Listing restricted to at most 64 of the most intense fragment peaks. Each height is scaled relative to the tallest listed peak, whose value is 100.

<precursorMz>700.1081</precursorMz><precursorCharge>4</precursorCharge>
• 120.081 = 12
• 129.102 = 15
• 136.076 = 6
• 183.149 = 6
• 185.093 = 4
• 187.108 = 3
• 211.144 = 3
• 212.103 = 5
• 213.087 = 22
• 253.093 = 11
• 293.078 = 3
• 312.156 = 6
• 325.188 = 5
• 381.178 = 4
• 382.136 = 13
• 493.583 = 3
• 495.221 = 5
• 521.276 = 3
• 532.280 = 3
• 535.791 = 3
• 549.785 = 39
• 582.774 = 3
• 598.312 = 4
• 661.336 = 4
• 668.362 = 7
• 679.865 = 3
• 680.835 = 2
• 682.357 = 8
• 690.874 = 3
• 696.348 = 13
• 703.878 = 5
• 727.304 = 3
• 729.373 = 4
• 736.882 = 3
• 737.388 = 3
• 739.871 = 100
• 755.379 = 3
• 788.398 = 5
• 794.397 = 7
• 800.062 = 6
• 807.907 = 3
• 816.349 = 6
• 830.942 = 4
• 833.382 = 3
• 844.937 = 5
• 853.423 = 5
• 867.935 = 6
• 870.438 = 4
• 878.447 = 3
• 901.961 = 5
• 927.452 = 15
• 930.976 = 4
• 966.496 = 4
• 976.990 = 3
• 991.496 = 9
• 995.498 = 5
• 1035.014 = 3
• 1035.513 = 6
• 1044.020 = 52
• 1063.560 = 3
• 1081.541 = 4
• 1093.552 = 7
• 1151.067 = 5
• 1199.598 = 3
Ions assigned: 853.423 (y7); 966.496 (y8 +L); 1063.560 (y9 +P); 532.280 (y9(2+)); 213.087 (b2 +DP); 682.357 (b6); 582.774 (b10(2+)); 680.835 (b12(2+) +PV); 737.388 (b13(2+) +I); 794.397 (b14(2+) +N); 867.935 (b15(2+) +F); 129.102 (y1-H2O); 185.093 (a2); 120.081 (immonium F); 136.076 (immonium Y)
Best candidate: DPQKRGSEEHPVINFPLATHFSYK (high, 90%)
Theoretical neutral mass: 2796.3984 Da; Mass error: +1.8 ppm; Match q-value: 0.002; From protein: Single-stranded DNA-binding protein, mitochondrial (LOC113508427, A0A7E5X262); Location: 48-71; Protein's organism: Trichoplusia ni; Precursor neutral mass: 2796.403 Da

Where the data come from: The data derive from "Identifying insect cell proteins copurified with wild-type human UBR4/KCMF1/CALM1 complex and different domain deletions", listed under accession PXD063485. Biological source: Trichoplusia ni. Recorded for this sample: strain: High Five cells; material: purified recombinant human UBR4/KCMF1/CALM1 complex with copurified insect proteins; extract: HisTrap affinity and size-exclusion purification. Enzyme: Asp-N. The measurements used Orbitrap Exploris 480 as the mass spectrometer and HCD for fragmentation.